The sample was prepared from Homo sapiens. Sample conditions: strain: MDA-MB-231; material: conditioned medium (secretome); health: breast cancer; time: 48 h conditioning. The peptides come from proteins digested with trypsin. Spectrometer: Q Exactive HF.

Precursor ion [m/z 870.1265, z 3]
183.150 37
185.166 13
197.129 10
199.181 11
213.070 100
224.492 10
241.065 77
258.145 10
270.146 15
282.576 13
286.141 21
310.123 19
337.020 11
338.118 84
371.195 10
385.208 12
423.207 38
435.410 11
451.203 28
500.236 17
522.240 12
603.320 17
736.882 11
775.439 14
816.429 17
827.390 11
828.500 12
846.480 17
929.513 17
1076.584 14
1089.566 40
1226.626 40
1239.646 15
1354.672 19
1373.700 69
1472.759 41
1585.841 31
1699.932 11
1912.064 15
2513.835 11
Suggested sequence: C(pyrocam)PPLATTSVIIVFHNEAWSTLLR
Estimated probability: 75%
Measured neutral mass: 2607.358 Da
Fragment annotation: a2 = 213.070; b3 = 338.118; b2 = 241.065; y11 = 1373.700; y12 = 1472.759; y10 = 1226.626; y9 = 1089.566; a4 = 423.207; y13 = 1585.841; b4 = 451.203; a3 = 310.123; y7 = 846.480; y6 = 775.439; b5 = 522.240; y12++ = 736.882